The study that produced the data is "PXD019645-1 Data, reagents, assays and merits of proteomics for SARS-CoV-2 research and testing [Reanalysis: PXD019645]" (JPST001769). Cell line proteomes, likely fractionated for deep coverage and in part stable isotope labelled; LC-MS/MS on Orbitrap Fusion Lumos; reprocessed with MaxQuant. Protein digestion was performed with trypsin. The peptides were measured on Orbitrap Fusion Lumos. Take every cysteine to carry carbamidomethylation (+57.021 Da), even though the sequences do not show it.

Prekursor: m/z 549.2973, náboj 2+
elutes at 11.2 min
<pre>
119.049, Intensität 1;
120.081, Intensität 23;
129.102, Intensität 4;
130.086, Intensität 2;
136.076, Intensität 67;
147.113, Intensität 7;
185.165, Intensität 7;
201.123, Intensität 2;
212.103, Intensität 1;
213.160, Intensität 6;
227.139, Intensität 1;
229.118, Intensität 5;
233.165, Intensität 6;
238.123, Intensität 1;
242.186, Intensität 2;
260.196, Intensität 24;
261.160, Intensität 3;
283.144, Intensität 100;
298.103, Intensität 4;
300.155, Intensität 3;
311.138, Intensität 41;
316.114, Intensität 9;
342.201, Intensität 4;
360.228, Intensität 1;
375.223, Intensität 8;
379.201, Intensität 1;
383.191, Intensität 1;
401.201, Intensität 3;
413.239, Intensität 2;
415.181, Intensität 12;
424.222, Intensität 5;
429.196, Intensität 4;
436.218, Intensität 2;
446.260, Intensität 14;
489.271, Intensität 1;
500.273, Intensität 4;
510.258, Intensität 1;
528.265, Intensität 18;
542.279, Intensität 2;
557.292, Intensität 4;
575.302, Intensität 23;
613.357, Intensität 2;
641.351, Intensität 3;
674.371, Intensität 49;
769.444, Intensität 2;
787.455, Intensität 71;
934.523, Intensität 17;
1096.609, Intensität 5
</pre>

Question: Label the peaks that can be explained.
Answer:
mz,ion
283.144,a2+
787.455,y7+
136.076,immonium Y
674.371,y6+
311.138,b2+
260.196,y2+
120.081,immonium F
575.302,y5+
934.523,y8+
446.260,y4+
415.181,internal VEAD
316.114,internal EAD
375.223,y3+
147.113,y1+
185.165,internal IV-CO
233.165,internal FI-CO
213.160,internal IV
424.222,b3+
229.118,internal VE
129.102,y1-H2O+
298.103,internal EAD-H2O
557.292,y5-H2O+
342.201,internal IVE
429.196,internal EADI
261.160,internal FI
300.155,internal VEA
413.239,internal IVEA
242.186,y2-H2O+
201.123,internal VE-CO
130.086,y1-NH3+
769.444,y7-H2O+
360.228,internal FIV
489.271,internal FIVE

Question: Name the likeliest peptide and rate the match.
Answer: YFIVEADIK - 0.99

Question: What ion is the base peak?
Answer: Ion a2+ is the peak at m/z 283.144: the first 2 residues (YF), charge 1+, minus CO.

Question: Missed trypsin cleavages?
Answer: No missed sites.

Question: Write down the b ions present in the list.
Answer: b2 and b3.

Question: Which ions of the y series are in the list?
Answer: y1, y2, y3, y4, y5, y6, y7 and y8.